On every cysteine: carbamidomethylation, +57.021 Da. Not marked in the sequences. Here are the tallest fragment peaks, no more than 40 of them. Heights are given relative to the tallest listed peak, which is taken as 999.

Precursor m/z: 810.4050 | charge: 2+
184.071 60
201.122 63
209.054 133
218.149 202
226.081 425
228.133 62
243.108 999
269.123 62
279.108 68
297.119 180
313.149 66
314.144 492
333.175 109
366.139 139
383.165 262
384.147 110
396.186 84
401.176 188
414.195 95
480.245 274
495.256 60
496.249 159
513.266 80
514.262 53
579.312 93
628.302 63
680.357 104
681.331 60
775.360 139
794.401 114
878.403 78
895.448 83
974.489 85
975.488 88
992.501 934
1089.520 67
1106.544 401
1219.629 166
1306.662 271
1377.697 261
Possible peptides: unassigned
Neutral mass: 1618.795 Da

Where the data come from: The proteins were cleaved with trypsin. Data were collected on Q Exactive.